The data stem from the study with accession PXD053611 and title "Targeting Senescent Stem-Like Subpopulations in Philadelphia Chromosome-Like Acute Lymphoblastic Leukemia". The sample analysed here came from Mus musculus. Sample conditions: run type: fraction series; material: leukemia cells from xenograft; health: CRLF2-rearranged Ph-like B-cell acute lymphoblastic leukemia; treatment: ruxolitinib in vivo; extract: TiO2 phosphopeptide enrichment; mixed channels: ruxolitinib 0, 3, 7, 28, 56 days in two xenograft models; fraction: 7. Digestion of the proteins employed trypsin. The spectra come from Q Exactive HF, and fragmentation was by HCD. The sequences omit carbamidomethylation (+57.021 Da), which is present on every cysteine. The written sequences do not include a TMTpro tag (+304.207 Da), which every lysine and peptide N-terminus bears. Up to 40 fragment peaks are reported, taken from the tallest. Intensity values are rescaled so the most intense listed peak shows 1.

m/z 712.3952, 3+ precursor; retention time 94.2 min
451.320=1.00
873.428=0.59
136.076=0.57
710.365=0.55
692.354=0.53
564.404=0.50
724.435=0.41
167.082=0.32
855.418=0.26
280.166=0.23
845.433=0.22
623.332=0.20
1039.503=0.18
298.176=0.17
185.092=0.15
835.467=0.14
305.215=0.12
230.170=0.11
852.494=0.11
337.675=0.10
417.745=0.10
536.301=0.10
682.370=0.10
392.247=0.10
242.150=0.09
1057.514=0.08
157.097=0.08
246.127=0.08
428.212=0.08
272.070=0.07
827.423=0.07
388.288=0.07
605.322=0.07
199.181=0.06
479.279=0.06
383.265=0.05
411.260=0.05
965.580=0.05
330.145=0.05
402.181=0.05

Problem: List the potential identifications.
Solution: SSGSSYPSLLQCLK 99%

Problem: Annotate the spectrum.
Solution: 451.320 y(1), 873.428 b(6), 136.076 imm Y, 710.365 b(5), 692.354 b(5)-H2O, 564.404 y(2), 724.435 y(3), 167.082 internal PS-H2O, 855.418 b(6)-H2O, 280.166 internal PSL-H2O, 845.433 a(6), 623.332 b(4), 1039.503 b(8)-H2O, 298.176 internal PSL, 185.092 internal PS, 835.467 y(4)-NH3, 305.215 whole tag, 852.494 y(4), 536.301 b(3), 682.370 a(5), 392.247 b(1), 242.150 internal LQ, 1057.514 b(8), 157.097 internal PS-CO, 605.322 b(4)-H2O, 479.279 b(2), 411.260 internal PSLL, 965.580 y(5), 402.181 internal LQC